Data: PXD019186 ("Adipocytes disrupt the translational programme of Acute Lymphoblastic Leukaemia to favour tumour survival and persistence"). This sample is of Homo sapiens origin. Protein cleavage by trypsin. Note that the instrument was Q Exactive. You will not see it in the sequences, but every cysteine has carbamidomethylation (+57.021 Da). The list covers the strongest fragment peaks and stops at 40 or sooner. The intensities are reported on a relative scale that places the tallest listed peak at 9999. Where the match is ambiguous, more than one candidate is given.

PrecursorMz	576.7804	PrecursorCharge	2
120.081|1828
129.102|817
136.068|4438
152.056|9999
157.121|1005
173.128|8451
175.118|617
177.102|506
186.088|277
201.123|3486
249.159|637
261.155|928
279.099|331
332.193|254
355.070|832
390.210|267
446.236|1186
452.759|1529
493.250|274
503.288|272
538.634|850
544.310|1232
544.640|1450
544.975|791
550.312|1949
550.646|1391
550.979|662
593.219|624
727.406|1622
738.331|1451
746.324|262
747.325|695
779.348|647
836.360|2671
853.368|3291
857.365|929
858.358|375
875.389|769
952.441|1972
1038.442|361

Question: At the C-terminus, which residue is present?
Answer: It is lysine (K).

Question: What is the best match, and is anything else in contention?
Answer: SLVDYENANK
P(correct): 99%
Close rivals: none found

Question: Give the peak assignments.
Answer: y2 (261.155), y3 (332.193), y4 (446.236), y7 (853.368), y8 (952.441), b2 (201.123), y1-H2O (129.102), a2 (173.128)

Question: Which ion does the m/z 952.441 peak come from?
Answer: m/z 952.441 is assigned as y8, that is, the last 8 residues (VDYENANK), charge 1+.

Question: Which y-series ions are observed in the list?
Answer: y2, y3, y4, y7 and y8.

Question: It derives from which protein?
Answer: Sorting nexin-6 (SNX6, Q9UNH7), residues 316 to 325.